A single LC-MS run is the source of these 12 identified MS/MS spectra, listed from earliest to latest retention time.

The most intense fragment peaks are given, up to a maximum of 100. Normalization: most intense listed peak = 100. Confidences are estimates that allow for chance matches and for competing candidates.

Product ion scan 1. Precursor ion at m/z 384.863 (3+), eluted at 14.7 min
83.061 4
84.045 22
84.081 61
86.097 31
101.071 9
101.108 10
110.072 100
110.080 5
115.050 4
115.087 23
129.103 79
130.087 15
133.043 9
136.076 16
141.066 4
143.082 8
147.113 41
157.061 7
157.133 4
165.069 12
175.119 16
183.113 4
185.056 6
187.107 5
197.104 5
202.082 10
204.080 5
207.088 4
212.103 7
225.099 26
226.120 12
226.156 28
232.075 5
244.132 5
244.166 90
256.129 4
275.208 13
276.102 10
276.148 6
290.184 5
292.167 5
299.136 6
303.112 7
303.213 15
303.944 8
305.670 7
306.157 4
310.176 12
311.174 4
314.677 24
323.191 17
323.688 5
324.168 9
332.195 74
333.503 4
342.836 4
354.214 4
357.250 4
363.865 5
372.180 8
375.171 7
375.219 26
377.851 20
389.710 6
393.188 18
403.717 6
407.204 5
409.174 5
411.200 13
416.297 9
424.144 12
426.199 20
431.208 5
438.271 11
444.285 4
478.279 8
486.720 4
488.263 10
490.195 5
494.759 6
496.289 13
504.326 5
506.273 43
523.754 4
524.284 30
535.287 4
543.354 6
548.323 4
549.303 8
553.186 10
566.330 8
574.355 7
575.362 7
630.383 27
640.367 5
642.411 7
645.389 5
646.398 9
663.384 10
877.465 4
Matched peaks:
mz,ion
129.103,y(1)-H2O
332.195,y(5)++
84.081,imm(K-NH3)
147.113,y(1)
84.045,imm(Q-NH3)
426.199,b(4)-CH4SO
136.076,imm(Y)
130.087,y(1)-NH3
310.176,y(2)
438.271,y(3)
101.108,imm(K)
276.102,b(2)
663.384,y(5)
101.071,imm(Q)
566.330,y(4)
549.303,y(4)-NH3
375.171,b(3)
212.103,b(2)-CH4SO
389.710,y(6)++
494.759,y(8)-NH3++
490.195,b(4)
292.167,y(2)-H2O
877.465,y(7)
311.174,b(3)-CH4SO
548.323,y(4)-H2O
Call: M[+15.9949]QVDPQKYK [secure]

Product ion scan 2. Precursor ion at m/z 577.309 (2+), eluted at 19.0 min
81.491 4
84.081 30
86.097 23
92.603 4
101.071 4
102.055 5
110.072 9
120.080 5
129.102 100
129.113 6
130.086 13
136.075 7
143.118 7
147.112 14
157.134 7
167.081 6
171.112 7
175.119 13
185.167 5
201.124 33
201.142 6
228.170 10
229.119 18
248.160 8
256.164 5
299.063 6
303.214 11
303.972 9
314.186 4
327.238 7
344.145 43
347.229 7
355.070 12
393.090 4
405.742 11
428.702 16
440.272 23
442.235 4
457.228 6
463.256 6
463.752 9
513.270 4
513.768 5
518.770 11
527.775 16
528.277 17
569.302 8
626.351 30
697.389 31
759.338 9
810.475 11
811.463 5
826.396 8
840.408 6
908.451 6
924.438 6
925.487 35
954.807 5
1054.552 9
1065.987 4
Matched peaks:
mz,ion
129.102,y(1)-H2O
344.145,b(3)
925.487,y(7)
201.124,a(2)
697.389,y(5)
626.351,y(4)
84.081,imm(K-NH3)
440.272,y(3)
86.097,imm(L/I)
229.119,b(2)
528.277,y(8)++ isotope
527.775,y(8)++
147.112,y(1)
130.086,y(1)-NH3
303.214,y(2)
810.475,y(6)
518.770,y(8)-H2O++
405.742,y(6)++
1054.552,y(8)
110.072,imm(H)
129.113,imm(R)
463.256,y(7)++
457.228,b(4)
102.055,imm(E)
Call: VEDLAWHRK [secure]

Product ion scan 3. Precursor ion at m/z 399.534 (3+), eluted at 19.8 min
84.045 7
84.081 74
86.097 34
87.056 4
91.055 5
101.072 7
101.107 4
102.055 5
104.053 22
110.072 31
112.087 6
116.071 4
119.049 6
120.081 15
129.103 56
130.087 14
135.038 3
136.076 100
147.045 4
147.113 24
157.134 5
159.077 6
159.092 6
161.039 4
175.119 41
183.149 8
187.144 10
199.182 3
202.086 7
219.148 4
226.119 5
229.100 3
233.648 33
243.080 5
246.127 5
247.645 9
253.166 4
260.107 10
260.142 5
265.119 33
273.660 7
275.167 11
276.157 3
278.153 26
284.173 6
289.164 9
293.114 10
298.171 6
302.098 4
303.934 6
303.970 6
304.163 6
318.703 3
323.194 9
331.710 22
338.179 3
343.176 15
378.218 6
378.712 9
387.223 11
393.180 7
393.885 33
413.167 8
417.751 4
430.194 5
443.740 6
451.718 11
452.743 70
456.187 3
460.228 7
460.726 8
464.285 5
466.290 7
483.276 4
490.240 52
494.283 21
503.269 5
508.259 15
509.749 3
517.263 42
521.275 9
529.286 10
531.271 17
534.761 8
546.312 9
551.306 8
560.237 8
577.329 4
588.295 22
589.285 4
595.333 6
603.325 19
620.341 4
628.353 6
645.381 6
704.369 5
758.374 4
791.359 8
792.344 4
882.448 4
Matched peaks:
mz,ion
136.076,imm(Y)
452.743,y(8)++
517.263,y(9)++
175.119,y(1)
265.119,a(2)
104.053,imm(M)
508.259,y(9)-H2O++
387.223,y(7)++
529.286,y(5)-NH3
293.114,b(2)
323.194,y(6)++
378.712,y(7)-NH3++
546.312,y(5)
84.045,imm(E-H2O)
101.072,imm(Q)
273.660,y(5)++
112.087,imm(R-NH3)
378.218,y(7)-H2O++
628.353,y(6)-NH3
645.381,y(6)
443.740,y(8)-H2O++
102.055,imm(E)
Call: YEMQVSAGRR [secure]
Likely co-fragmented peptide: LRSHTIWER (3+), giving y(2) 304.163, y(3) 490.240, b(4) 494.283, b(5) 595.333, y(4) 603.325

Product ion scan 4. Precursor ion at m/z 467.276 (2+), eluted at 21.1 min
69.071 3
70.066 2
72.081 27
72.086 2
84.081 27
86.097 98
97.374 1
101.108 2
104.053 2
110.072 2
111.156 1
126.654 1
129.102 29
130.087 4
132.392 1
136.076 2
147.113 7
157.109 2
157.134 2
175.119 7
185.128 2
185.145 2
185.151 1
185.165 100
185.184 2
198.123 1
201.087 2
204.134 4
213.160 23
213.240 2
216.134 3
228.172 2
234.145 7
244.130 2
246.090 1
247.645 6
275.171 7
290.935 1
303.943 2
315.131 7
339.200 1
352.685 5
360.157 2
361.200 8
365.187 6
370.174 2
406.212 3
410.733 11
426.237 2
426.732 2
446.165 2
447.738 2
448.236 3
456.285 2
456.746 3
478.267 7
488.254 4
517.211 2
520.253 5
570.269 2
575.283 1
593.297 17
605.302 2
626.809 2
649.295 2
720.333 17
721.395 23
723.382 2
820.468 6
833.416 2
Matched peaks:
mz,ion
185.165,a(2)
86.097,imm(L/I)
129.102,y(1)-H2O
84.081,imm(K-NH3)
72.081,imm(V)
721.395,y(6)
213.160,b(2)
593.297,y(5)
410.733,y(7)++
361.200,y(6)++
234.145,y(2)
147.113,y(1)
478.267,y(4)
820.468,y(7)
365.187,y(3)
352.685,y(6)-NH3++
488.254,int. KDLM
130.087,y(1)-NH3
216.134,y(2)-H2O
244.130,int. KD
360.157,int. DLM
456.285,b(4)
228.172,int. VK
101.108,imm(K)
104.053,imm(M)
575.283,y(5)-H2O
Call: IVKDLMSK [secure]
Likely co-fragmented peptide: VIAENMAGK (2+), giving y(2) 204.134, y(3) 275.171, y(4) 406.212, y(5) 520.253, y(6) 649.295, y(7) 720.333, y(8) 833.416

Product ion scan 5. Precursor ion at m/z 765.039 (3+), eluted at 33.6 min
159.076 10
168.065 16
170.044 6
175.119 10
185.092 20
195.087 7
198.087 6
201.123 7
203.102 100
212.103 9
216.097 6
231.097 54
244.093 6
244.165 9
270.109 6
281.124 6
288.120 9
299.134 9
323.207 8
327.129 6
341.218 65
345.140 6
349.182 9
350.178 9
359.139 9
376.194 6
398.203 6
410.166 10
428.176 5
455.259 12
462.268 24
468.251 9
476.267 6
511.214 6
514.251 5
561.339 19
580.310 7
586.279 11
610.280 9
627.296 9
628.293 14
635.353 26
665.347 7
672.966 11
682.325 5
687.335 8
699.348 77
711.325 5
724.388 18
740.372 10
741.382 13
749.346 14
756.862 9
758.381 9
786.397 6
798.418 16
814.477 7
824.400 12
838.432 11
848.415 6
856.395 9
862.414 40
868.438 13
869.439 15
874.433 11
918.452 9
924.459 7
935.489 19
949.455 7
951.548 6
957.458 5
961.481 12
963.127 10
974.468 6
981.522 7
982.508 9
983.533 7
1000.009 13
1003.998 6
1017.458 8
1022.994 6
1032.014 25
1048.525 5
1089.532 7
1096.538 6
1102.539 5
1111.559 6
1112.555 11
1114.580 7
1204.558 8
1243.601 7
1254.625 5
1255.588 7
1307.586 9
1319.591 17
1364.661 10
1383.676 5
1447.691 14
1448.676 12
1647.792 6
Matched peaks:
mz,ion
203.102,a(2)
699.348,y(6)
341.218,y(3)
231.097,b(2)
862.414,y(7)
635.353,y(6)-CH4SO
1032.014,y(19)++
1319.591,y(11)
798.418,y(7)-CH4SO
1447.691,y(12)
628.293,b(7)-H2O
1000.009,y(19)-CH4SO++
961.481,y(8)
824.400,y(14)++
455.259,y(4)
159.076,int. GT
359.139,int. PM[+15.9949]N
212.103,int. NP
350.178,y(6)++
244.165,y(2)
288.120,b(3)
1204.558,b(12)
323.207,y(3)-H2O
1255.588,y(11)-CH4SO
924.459,y(16)++
201.123,int. TV
1089.532,b(11)
216.097,int. GGT
1096.538,y(20)++
1022.994,y(19)-H2O++
327.129,b(4)-H2O
244.093,int. DQ
345.140,b(4)
1647.792,y(14)
198.087,int. GGT-H2O
270.109,b(3)-H2O
682.325,y(6)-NH3
428.176,b(5)-H2O
Call: TEGGTTVTVKDDQVYPM[+15.9949]NPPK [secure]

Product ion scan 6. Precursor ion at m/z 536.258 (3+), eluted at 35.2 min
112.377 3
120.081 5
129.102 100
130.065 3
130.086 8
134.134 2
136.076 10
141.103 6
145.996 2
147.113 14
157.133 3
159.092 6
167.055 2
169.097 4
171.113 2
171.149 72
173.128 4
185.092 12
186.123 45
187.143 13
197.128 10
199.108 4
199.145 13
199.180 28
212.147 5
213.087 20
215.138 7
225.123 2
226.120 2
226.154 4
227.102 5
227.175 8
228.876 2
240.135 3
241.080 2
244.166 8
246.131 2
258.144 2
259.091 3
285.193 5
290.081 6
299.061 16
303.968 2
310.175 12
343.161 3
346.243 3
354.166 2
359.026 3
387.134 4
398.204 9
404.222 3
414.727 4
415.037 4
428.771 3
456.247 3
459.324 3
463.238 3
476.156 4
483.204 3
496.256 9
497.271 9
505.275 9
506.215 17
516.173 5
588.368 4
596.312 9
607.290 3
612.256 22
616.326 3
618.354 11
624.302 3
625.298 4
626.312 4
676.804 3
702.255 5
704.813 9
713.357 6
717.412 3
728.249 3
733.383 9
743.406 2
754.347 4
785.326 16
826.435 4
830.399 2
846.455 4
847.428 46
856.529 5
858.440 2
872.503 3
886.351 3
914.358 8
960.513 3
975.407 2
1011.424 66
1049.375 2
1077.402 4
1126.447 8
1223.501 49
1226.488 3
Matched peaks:
mz,ion
129.102,y(1)-H2O
171.149,a(2)
1011.424,y(7)
1223.501,y(9)
612.256,y(9)++
506.215,y(7)++
785.326,y(5)
147.113,y(1)
199.145,b(2)
310.175,y(2)
136.076,imm(Y)
398.204,int. GKPD
704.813,y(11)++
496.256,y(3)
130.086,y(1)-NH3
1126.447,y(8)
159.092,imm(W)
516.173,int. PEC[+57.0215]E
702.255,int. PEC[+57.0215]EW
285.193,int. VGK
387.134,int. PEC[+57.0215]
625.298,y(4)
754.347,y(12)++
476.156,int. C[+57.0215]EW
728.249,int. PDPEC[+57.0215]E
607.290,y(4)-H2O
Call: VVGKPDPEC[+57.0215]EWYK [secure]

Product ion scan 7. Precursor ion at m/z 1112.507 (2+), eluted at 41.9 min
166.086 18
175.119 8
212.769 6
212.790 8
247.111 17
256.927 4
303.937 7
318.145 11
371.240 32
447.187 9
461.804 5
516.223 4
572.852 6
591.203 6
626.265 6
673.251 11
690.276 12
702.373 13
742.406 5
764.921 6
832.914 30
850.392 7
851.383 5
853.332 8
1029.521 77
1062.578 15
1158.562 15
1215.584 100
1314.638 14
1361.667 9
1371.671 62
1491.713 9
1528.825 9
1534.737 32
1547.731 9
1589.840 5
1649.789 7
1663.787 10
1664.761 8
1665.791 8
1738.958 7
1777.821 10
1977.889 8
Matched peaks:
mz,ion
1215.584,y(11)
1029.521,y(9)
1371.671,y(13)
1534.737,y(14)
371.240,y(3)
247.111,b(2)
1158.562,y(10)
702.373,y(6)
690.276,b(6)
318.145,b(3)
673.251,b(6)-NH3
1663.787,y(15)
1777.821,y(16)
447.187,b(4)
175.119,y(1)
853.332,b(7)
1977.889,y(18)
Call: VM[+15.9949]AENEYGVGEPTETTEPVR [secure]

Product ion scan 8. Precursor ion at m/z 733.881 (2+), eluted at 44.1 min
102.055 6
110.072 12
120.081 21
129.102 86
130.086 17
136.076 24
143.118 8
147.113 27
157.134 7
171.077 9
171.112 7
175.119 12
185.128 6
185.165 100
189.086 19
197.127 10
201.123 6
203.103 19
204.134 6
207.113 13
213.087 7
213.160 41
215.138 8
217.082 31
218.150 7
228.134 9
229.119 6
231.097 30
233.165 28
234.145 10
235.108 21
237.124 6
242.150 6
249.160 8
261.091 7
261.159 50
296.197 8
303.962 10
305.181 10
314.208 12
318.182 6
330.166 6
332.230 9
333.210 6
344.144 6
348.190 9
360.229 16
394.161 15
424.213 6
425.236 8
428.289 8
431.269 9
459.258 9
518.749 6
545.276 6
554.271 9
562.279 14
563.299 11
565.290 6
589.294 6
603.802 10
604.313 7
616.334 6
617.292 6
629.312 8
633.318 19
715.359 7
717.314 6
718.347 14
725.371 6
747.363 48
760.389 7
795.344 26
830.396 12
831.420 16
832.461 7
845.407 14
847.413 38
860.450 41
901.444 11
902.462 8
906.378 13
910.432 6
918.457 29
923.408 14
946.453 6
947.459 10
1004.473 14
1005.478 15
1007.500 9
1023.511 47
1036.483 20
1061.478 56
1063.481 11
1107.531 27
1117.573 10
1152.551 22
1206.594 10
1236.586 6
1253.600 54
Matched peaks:
mz,ion
129.102,y(1)-H2O
261.159,b(2)
233.165,a(2)
1107.531,y(10)
147.113,y(1)
795.344,y(7)
120.081,imm(F)
1036.483,y(9)
130.086,y(1)-NH3
360.229,b(3)
923.408,y(8)
906.378,y(8)-NH3
1206.594,y(11)
603.802,y(11)++
554.271,y(10)++
332.230,y(3)
431.269,b(4)
204.134,y(2)
725.371,parent-NH3++
318.182,int. FVA
518.749,y(9)++
Call: LFVALQGC[+57.0215]MDKGK [probable]
Likely co-fragmented peptide: VITEYLNAQESAK (2+), giving b(2) 213.160, y(2) 218.150, y(3) 305.181, b(3) 314.208, y(5) 562.279, y(6) 633.318, y(7) 747.363, y(8) 860.450, y(9) 1023.511, y(10) 1152.551, y(11) 1253.600

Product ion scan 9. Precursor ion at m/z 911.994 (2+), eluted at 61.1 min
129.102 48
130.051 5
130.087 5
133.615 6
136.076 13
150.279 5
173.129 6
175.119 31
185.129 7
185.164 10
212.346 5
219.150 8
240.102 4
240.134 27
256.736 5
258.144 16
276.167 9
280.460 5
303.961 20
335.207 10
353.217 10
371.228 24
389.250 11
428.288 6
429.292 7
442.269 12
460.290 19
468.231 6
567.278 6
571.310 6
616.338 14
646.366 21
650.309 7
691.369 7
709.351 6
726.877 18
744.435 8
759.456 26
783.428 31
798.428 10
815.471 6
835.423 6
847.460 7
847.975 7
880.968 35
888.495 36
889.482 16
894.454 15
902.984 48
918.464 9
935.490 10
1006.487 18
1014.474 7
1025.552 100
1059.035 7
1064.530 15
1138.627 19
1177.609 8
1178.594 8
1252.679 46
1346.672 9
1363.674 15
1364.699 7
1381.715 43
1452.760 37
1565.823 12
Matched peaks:
mz,ion
1025.552,y(8)
902.984,parent-H2O++
1252.679,y(10)
1381.715,y(11)
1452.760,y(12)
888.495,y(7)
175.119,y(1)
783.428,y(13)++
240.134,b(2)-H2O
759.456,y(6)
371.228,b(3)
646.366,y(5)
460.290,y(4)
1138.627,y(9)
726.877,y(12)++
258.144,b(2)
1363.674,b(11)
1064.530,b(9)
1565.823,y(13)
442.269,b(4)
389.250,y(3)
935.490,b(8)
798.428,b(7)
353.217,b(3)-H2O
1346.672,b(11)-NH3
918.464,b(8)-NH3
276.167,y(2)
1177.609,b(10)
185.129,int. LA
1364.699,y(11)-NH3
847.460,y(14)++
691.369,y(11)++
571.310,b(5)
709.351,b(12)-NH3++
Call: EKLAENIHELWALTR [secure]

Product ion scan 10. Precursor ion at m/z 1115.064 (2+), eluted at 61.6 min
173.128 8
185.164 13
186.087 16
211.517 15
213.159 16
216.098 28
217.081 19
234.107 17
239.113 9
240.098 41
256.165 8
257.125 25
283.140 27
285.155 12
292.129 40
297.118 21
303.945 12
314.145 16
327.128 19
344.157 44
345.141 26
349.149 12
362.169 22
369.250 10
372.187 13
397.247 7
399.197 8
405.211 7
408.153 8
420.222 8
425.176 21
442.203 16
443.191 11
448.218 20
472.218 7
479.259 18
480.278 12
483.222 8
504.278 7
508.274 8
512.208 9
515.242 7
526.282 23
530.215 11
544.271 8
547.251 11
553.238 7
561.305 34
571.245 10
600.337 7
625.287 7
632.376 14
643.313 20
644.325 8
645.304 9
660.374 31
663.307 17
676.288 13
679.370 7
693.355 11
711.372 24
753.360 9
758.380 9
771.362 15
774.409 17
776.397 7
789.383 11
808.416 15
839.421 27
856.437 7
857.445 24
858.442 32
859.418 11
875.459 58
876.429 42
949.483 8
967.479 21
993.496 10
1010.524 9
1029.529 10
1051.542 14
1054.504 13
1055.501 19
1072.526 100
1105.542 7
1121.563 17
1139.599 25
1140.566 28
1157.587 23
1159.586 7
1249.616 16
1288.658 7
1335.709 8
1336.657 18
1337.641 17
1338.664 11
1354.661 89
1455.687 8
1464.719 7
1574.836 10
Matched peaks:
mz,ion
1072.526,y(10)
1354.661,y(13)
875.459,b(8)
344.157,y(3)-H2O
292.129,int. YQ
561.305,b(5)
858.442,b(8)-NH3
660.374,b(6)
1140.566,b(11)-NH3
216.098,y(2)-H2O
283.140,int. PGQ
345.141,y(3)-NH3
257.125,int. QQ
1139.599,b(11)-H2O
857.445,b(8)-H2O
1157.587,b(11)
362.169,y(3)
448.218,int. YQGV
217.081,y(2)-NH3
1055.501,y(10)-NH3
1336.657,y(13)-H2O
479.259,int. PGQPV
1337.641,y(13)-NH3
234.107,y(2)
774.409,b(7)
186.087,int. QG
314.145,int. GQQ
213.159,b(2)
442.203,int. GQQQ
771.362,y(7)-H2O
632.376,a(6)
185.164,a(2)
1054.504,y(10)-H2O
676.288,y(6)
372.187,int. GVNT
349.149,int. YQG
285.155,int. QGV
530.215,y(5)-NH3
443.191,int. EGQQ
547.251,y(5)
789.383,y(7)
1029.529,b(10)
1455.687,y(14)
544.271,b(5)-NH3
1335.709,b(13)-H2O
399.197,int. QGVN
504.278,b(4)
472.218,y(4)-H2O
397.247,int. PVSL
405.211,int. IYQ
Call: VIYQGVNTPGQPVSLEGQQQS [secure]

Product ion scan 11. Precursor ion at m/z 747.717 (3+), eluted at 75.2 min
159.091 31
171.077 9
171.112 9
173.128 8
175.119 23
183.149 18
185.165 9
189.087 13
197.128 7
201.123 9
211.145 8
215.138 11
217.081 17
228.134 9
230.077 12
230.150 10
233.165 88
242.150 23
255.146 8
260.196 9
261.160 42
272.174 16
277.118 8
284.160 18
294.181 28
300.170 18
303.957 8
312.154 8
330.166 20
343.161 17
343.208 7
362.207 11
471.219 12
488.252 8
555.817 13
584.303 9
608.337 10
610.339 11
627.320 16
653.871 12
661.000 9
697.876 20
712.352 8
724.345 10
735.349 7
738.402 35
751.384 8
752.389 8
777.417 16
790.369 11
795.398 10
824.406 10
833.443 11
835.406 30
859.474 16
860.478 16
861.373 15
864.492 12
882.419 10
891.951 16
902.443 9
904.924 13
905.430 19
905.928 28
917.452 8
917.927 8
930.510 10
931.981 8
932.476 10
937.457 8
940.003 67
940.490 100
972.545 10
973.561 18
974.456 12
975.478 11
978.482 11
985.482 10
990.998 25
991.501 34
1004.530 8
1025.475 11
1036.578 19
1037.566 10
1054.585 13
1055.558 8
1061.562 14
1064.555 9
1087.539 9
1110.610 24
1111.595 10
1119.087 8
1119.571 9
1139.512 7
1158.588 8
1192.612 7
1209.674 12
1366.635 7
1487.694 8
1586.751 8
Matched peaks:
mz,ion
233.165,a(2)
261.160,b(2)
991.501,y(17)++ isotope
835.406,y(14)++
294.181,y(2)
990.998,y(17)++
697.876,y(12)++
627.320,y(16)+++
891.951,y(15)++
978.482,y(9)
362.207,b(3)
661.000,y(17)+++
752.389,y(7)
1586.751,b(13)-NH3
197.128,y(3)++
Call: FITPIC[+57.0215]DFRIPENSSAVFK [secure]

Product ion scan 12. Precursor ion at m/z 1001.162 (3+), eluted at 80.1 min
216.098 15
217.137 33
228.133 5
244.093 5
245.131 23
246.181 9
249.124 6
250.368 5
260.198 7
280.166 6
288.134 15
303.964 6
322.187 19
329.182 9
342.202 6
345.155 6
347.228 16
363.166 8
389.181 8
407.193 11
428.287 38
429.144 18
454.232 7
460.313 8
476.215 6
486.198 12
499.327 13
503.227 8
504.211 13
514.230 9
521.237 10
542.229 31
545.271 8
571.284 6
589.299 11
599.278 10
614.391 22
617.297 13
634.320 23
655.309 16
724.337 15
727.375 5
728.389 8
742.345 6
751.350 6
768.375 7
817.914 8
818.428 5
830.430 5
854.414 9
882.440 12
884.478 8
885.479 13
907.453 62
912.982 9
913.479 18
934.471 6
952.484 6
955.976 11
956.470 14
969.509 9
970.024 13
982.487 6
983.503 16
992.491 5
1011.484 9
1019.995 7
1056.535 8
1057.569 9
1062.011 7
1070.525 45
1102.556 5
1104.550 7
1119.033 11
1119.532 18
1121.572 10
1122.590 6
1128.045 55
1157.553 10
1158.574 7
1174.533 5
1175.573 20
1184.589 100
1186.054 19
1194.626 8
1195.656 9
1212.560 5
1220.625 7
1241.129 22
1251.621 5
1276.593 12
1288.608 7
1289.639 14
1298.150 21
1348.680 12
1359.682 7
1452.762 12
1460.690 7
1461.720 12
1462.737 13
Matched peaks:
mz,ion
1184.589,y(19)++
907.453,y(6)
1128.045,y(18)++
1070.525,y(17)++
634.320,b(6)
1241.129,y(20)++
1298.150,y(21)++
1175.573,y(19)-H2O++
322.187,y(2)
1119.532,y(18)-NH3++
216.098,int. TN
288.134,b(3)-H2O
1289.639,y(21)-NH3++
956.470,y(15)++ isotope
504.211,b(5)-NH3
617.297,b(6)-NH3
882.440,y(14)++
1348.680,y(22)++
407.193,b(4)
1119.033,y(18)-H2O++
955.976,y(15)++
521.237,b(5)
1011.484,y(16)-NH3++
329.182,int. TNI
363.166,int. FTN
817.914,y(13)++
503.227,b(5)-H2O
389.181,b(4)-H2O
768.375,y(12)++
1359.682,y(10)-H2O
454.232,y(6)++
1019.995,y(16)++
1062.011,y(17)-NH3++
249.124,int. FT
342.202,int. IID
345.155,int. FTN-H2O
228.133,int. NI
Call: ASFTNIIDTQFEVTGLLEDHRYEFR [secure]

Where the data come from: The sample originates from Mus musculus. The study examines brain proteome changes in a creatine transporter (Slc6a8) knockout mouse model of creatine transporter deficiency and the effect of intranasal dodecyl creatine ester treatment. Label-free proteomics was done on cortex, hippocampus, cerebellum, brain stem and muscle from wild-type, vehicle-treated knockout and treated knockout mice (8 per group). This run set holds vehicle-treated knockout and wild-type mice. The enzyme used for digestion was trypsin. Setup: Q Exactive HF, HCD.